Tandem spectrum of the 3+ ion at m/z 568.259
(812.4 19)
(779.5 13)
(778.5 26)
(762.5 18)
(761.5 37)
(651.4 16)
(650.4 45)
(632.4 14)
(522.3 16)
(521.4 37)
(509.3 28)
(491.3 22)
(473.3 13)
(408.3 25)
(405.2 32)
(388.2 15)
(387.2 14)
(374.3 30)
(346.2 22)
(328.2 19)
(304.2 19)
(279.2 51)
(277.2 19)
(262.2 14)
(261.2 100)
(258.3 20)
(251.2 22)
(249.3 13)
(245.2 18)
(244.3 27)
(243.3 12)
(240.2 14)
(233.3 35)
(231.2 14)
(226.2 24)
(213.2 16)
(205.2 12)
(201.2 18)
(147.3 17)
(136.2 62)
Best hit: YDETMGDIQEFINK (prob. 99%)
Modified residues: none | Chemical formula: C74H111N17O27S | Calculated mass: 1701.7556 Da | Bonds covered: 10 of 13 | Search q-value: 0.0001 | Source protein: Protein disulfide-isomerase (LOC409911, A0A7M7TFL1) | Protein positions: 218-231 | Order taken from the database: Y1-D2, M5-D7
Peak assignments: immonium Y (136.2), y1 (147.3), a2 (251.2), y2 (261.2), b2 (279.2), y3 (374.3), b3 (408.3), b4-H2O (491.3), b4 (509.3), y4 (521.4), y4 M+1 (522.3), y5-H2O (632.4), y5 (650.4), y5 M+1 (651.4), y6-NH3 or y13-H2O²⁺ (761.5), y6 (778.5), y6 M+1 (779.5), b7 (812.4)

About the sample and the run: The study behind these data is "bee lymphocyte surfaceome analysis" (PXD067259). The biological source of the sample is Apis mellifera. Sample details: material: hemocytes; extract: cell-surface tryptic shaving peptides. Protein cleavage by trypsin. Setup: Orbitrap Exploris 240, HCD. Fragment tolerance: 0.5 m/z.